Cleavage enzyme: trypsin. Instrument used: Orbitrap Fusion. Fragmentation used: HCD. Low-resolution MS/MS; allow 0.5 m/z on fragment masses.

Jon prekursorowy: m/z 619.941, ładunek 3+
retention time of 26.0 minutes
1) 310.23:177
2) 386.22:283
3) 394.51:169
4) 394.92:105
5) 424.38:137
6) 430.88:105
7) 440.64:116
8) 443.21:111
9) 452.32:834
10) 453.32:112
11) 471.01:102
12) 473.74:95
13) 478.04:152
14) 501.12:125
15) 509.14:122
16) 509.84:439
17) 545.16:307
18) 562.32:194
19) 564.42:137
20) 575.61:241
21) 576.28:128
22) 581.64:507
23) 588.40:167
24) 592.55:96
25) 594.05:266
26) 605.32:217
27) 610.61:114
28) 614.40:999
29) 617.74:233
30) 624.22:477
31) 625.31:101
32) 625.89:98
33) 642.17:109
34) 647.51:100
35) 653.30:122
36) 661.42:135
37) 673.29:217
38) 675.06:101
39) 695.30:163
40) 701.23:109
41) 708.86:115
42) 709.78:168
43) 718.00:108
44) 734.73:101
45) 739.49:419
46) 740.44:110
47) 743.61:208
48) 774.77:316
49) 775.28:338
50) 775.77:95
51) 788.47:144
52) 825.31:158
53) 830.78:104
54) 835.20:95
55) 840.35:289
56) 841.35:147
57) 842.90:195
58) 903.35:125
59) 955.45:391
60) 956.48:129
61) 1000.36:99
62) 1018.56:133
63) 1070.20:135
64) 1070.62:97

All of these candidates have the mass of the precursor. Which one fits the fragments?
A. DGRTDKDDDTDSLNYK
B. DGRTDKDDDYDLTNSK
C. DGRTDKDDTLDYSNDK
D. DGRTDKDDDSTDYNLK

DGRTDKDDDTDSLNYK, listed as A. The b and y ion matches total 21 for A, 14 for B, 11 for C and 14 for D.

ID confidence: secure
Fragment assignments: 310.23 (y2), 452.32 (b8^2), 509.84 (b9^2), 545.16 (b5), 581.64 (y15^3), 617.74 (b11^2), 624.22 (y5), 625.31 (y5 iso1), 661.42 (b12^2), 673.29 (b6), 718.00 (b13^2), 739.49 (y6), 740.44 (y6 iso1), 775.28 (b14^2), 840.35 (y7), 841.35 (y7 iso1), 903.35 (b8), 955.45 (y8), 956.48 (y8 iso1), 1000.36 (b9-H2O)